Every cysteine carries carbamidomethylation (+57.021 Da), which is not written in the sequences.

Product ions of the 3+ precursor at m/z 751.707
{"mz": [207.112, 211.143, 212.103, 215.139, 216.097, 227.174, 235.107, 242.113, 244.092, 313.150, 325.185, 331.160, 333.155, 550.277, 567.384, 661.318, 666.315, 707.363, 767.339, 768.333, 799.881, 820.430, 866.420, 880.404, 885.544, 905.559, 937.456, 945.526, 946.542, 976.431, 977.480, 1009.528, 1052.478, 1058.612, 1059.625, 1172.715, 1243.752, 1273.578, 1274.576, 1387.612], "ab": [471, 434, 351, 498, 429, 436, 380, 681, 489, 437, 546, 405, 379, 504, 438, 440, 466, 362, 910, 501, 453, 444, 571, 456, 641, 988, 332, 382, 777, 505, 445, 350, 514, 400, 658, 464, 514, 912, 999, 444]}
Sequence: NAFVGGETAQILDAVGGNNSYR
Confidence in the match: tentative
Observed mass: 2252.099 Da
Fragment ions: 767.339 y(7); 866.420 y(8); 937.456 y(9); 1052.478 y(10); 333.155 b(3)

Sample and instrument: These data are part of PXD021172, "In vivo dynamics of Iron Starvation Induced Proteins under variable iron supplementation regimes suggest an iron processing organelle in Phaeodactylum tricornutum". Source organism: Phaeodactylum tricornutum. Digestion of the proteins employed trypsin. Data were collected on Q Exactive Plus.